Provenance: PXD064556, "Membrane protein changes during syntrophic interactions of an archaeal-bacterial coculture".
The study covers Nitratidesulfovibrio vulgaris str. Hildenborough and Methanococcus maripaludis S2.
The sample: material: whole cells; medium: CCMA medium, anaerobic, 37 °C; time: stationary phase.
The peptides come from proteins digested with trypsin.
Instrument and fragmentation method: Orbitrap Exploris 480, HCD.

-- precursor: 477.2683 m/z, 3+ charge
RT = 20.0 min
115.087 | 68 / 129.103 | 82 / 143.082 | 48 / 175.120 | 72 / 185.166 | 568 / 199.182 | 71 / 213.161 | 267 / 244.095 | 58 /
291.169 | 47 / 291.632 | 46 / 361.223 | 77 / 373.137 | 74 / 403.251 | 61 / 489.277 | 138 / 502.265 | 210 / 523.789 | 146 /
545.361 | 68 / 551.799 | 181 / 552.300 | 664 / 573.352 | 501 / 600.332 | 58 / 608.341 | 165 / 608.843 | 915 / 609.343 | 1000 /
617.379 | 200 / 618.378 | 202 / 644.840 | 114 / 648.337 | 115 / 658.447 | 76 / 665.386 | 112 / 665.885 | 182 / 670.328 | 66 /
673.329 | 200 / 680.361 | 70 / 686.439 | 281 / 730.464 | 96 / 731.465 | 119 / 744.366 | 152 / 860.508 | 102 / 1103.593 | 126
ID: RFVVALAGNPNSGK (90%)
Modified residues: none
Formula: C63H104N20O18
Precursor mass error: -0.5 ppm
Matched intensity: 22%
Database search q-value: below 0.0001
Protein: Ferrous iron transport protein B (feoB, Q728N2)
Taxon: Nitratidesulfovibrio vulgaris
Ions assigned:
291.169  y3
502.265  y5
673.329  y7
744.366  y8
403.251  b3
573.352  b5
686.439  b6
129.103  y1-H2O
545.361  a5
658.447  a6
Likely co-fragmented peptide: VLLGGEEIKQSVR (3+, m/z 476.62): y1 175.120, b2 213.161, y3 361.223, y4 489.277, y5 617.379, y6 730.464